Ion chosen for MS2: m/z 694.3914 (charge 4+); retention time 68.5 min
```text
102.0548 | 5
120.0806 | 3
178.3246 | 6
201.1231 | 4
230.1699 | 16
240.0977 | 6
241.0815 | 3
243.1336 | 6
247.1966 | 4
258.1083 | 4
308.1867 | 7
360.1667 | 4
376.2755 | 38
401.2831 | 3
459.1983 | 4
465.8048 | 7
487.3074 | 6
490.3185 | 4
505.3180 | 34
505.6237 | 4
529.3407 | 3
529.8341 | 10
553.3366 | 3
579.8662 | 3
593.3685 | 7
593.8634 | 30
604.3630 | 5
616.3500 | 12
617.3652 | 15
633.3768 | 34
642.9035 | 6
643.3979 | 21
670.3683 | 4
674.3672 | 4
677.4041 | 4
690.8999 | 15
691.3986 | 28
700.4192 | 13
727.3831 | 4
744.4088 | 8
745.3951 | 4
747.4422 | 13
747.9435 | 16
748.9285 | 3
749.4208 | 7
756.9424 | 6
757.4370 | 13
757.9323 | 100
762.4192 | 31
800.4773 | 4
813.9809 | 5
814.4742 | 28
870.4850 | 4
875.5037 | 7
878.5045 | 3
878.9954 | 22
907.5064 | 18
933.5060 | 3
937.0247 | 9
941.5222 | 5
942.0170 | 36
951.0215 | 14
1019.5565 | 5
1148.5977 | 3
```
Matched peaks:
376.2755: y1
505.3180: y2
633.3768: y3
762.4192: y4
875.5037: y5
1019.5565: y7
1148.5977: y8
757.4370: b9^2
813.9809: b10^2
878.5045: b11^2
487.3074: y2-H2O
616.3500: y3-NH3
308.1867: y3-H2O^2
744.4088: y4-H2O
745.3951: y4-NH3
748.9285: b9-NH3^2
941.5222: b13-H2O^2
942.0170: b13-NH3^2
102.0548: imm E
230.1699: whole tag
Leading candidate: (tmt)-VK(tmt)LEQQVDDLEGSLEQEK(tmt) (probable, 90%)
Formula: C112[13C]12H207N26[15N]3O41 | Intensity explained: 36% | Order not shown by the fragments: V1-D9, G12-S13

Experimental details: The specimen is from Mus musculus. Enzyme: trypsin. Instrument of acquisition: Orbitrap Fusion Lumos.